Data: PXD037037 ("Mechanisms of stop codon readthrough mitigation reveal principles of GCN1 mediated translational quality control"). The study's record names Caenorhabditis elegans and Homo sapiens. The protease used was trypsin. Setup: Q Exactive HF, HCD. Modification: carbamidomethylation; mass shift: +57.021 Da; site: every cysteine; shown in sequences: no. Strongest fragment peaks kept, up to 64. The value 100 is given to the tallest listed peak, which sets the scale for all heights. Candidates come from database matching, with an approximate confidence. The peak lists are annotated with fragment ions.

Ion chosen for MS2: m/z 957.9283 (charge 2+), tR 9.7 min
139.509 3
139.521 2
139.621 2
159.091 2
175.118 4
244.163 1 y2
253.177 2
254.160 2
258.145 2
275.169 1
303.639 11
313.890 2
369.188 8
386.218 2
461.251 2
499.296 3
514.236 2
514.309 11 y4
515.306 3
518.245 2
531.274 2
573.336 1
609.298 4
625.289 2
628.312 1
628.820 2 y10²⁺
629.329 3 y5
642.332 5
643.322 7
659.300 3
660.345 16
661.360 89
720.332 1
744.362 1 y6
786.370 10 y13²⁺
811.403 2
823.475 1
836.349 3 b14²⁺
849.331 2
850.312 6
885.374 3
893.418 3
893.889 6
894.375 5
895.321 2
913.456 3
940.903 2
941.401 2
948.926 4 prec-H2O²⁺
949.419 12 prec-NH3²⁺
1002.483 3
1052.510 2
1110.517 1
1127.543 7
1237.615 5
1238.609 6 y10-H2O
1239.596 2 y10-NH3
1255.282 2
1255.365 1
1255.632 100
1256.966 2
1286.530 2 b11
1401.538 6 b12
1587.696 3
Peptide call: NNDGEEQEVRDDNRPK
Probability: 0.90
Alternative assignments: nothing close
Monoisotopic mass: 1913.8464 Da | Explained intensity: 16% | Bonds covered: 6 of 15 | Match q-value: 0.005 | Source protein: Golgi integral membrane protein 4 (GOLIM4, O00461) | Organism: Homo sapiens | Precursor neutral mass: 1913.842 Da | Stretches of unproven order: N1-D3, G4-E6, Q7-R10, N13-R14, P15-K16